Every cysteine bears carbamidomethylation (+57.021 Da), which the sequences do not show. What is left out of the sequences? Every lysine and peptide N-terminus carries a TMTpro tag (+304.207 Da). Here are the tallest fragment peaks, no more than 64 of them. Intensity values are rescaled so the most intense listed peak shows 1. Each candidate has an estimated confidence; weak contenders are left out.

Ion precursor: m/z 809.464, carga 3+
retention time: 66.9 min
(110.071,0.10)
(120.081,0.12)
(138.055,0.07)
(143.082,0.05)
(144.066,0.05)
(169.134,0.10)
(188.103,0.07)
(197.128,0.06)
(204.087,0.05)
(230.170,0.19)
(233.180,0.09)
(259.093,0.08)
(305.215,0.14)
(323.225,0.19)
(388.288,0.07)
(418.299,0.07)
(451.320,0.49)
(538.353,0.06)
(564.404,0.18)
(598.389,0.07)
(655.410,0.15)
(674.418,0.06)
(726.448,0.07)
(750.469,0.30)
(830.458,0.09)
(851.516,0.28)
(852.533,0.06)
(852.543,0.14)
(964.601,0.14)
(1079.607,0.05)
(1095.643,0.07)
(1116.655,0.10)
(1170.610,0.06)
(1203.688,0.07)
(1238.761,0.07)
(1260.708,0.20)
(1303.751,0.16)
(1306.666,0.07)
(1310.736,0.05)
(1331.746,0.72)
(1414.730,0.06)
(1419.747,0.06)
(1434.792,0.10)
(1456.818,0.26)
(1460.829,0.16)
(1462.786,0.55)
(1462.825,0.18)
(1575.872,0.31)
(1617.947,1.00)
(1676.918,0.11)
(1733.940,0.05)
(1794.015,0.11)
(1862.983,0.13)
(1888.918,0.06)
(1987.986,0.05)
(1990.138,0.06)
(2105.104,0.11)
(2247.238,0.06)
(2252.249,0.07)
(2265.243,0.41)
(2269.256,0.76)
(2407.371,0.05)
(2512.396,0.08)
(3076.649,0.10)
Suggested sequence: KDYTSGAMLTGELK, probability 99%
Matched intensity: 42% | Bonds covered: 11 of 13 | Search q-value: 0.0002 | Protein: Tryptophan--tRNA ligase, cytoplasmic (Wars1, Q6P7B0) | Protein positions: 422-435 | Precursor neutral mass: 2425.370 Da | Order not fixed by the main ion series: K1-D2, Y3-T4
Annotated peaks:
- 451.320: y1
- 564.404: y2
- 750.469: y4
- 851.516: y5
- 964.601: y6
- 1095.643: y7
- 1310.736: y10
- 852.543: b2
- 1116.655: b4
- 1203.688: b5
- 1260.708: b6
- 1331.746: b7
- 1462.786: b8
- 1575.872: b9
- 1676.918: b10
- 1733.940: b11
- 1862.983: b12
- 1303.751: a7
- 1434.792: a8
- 305.215: tag ion

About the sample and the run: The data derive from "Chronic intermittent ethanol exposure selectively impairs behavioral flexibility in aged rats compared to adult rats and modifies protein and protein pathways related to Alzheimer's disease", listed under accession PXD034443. The sample analysed here came from Rattus norvegicus. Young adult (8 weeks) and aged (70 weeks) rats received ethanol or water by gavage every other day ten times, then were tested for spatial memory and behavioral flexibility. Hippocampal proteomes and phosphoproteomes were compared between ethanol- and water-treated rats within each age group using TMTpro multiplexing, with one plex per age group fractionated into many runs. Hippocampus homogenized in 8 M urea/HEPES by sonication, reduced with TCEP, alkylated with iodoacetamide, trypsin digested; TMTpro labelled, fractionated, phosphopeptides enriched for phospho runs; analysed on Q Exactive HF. Sample conditions: material: hippocampus; time: young adult (8 weeks old at start); tmt mix: ethanol gavage and water gavage rats; fraction: 10. Cleavage enzyme: trypsin. Data were collected on Q Exactive HF.